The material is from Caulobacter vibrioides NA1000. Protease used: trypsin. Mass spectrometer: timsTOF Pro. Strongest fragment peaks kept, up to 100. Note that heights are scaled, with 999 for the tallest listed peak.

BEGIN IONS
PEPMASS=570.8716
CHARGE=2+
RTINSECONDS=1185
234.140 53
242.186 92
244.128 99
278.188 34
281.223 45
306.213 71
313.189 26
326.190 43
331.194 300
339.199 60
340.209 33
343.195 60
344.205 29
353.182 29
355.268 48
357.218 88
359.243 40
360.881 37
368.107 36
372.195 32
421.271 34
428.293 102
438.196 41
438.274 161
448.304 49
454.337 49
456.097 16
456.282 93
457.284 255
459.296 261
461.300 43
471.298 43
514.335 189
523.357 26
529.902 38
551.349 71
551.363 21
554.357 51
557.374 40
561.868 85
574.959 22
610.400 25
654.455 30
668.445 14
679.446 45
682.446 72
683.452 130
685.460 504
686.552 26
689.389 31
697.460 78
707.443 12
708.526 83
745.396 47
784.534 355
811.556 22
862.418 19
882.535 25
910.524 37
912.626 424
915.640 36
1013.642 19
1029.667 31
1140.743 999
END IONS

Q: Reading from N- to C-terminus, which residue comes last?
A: K, that is, lysine.

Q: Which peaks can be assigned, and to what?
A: internal LK = 242.186 | internal DK = 244.128 | y3-H2O = 313.189 | y3 = 331.194 | b3-H2O = 339.199 | internal ILK = 355.268 | b3 = 357.218 | b4-H2O = 438.274 | y8-NH3++ = 448.304 | internal KVIL = 454.337 | b4 = 456.282 | y4 = 459.296 | y9++ = 514.335 | b5-H2O = 551.349 | y5-H2O = 554.357 | p-H2O++ = 561.868 | a6 = 654.455 | y6-NH3 = 668.445 | b6 = 682.446 | y6 = 685.460 | y7 = 784.534 | y8 = 912.626 | p = 1140.743

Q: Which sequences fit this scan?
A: IDKVILKPSK [high]